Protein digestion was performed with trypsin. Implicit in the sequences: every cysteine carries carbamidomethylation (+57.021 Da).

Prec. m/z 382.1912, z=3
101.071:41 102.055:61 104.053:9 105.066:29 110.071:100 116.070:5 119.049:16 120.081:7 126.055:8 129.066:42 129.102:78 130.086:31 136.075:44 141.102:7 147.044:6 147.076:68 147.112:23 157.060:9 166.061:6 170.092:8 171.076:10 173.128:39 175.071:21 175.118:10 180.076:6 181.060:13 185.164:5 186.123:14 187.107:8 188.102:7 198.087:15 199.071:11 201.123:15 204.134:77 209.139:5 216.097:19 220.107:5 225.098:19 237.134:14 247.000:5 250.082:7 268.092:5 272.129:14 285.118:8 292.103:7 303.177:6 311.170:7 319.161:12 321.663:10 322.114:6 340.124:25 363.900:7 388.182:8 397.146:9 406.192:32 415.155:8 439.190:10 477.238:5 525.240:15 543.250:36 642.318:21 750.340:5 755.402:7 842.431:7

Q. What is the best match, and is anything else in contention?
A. SSQSLVHSDGK (prob. 0.99)

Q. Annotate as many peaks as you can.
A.
immonium Q: 101.071
immonium H: 110.071
y1-H2O: 129.102
y1-NH3: 130.086
a2: 147.076
y1: 147.112
b2-H2O: 157.060
int SL-CO: 173.128
b2: 175.071
y2-H2O: 186.123
y2-NH3: 187.107
int SQ-CO: 188.102
int SQ-H2O: 198.087
int SL: 201.123
y2: 204.134
int VH-CO: 209.139
int SQ: 216.097
int HS: 225.098
int VH: 237.134
y5++: 272.129
b3-H2O: 285.118
y3: 319.161
y6++: 321.663
int HSD-H2O: 322.114
int HSD: 340.124
y4-H2O: 388.182
int HSDG: 397.146
y4: 406.192
int VHSD: 439.190
y9-NH3++: 477.238
y5-H2O: 525.240
y5: 543.250
y6: 642.318
y7: 755.402
y8: 842.431

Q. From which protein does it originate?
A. Ig-like domain-containing protein (ENSRNOG00000070192, A0A8I5ZY02), residues 45 to 55 (other genes whose proteins hold it: 2).